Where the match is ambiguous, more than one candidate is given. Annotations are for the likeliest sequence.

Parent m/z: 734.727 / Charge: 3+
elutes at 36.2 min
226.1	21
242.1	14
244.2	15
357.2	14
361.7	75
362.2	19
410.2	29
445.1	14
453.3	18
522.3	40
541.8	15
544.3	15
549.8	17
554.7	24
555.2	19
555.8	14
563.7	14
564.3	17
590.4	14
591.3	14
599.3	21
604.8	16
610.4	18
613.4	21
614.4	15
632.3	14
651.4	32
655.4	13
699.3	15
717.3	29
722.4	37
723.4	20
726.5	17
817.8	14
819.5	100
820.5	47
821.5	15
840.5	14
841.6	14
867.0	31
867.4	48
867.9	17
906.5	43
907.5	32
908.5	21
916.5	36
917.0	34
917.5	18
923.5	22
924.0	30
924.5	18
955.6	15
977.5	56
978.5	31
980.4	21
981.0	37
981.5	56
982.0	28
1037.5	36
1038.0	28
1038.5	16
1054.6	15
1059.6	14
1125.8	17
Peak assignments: y4 = 522.3 | y5 = 651.4 | y6 = 722.4 | y6^2 = 361.7 | y7 = 819.5 | y7^2 = 410.2 | y8 = 906.5 | y9 = 977.5 | y15^2 = 867.4 | y16^2 = 923.5 | y17^2 = 981.0 | y18^2 = 1037.5 | b2 = 242.1 | b9^2 = 564.3 | b10^2 = 613.4 | y10-NH3 = 1059.6 | b4-NH3 = 453.3 | b5-NH3 = 590.4 | b3 or y3-H2O = 357.2 | y6 iso1 = 723.4 | y7 iso1 = 820.5 | y9 iso1 = 978.5
Ranking:
1. KLDLHRDFTVASPAEFVTR | 0.99
Matched intensity: 47%; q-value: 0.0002; Protein match: Acetyl-CoA carboxylase 2 (ACACB, O00763)

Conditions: The origin of the sample is Homo sapiens. Proximity labeling with split TurboID in HEK293A cells co-transfected with NTD-RRP1B and CTD-PP1g, labeled with biotin for 4 h, to identify proteins near the RRP1B–PP1γ complex. Biotinylated proteins were affinity-purified and either digested on-bead or separated by SDS-PAGE. Conditions of this sample: strain: HEK293A; material: cells; genotype: co-transfected NTD-RRP1B and CTD-PP1g split TurboID; treatment: biotin labeling; time: 4 h biotin labeling; extract: streptavidin affinity purification, on-bead digestion. The proteins underwent trypsin digestion. MS/MS on LTQ Orbitrap, fragmentation by HCD. Fragments were measured at unit resolution, so match them within 0.5 m/z.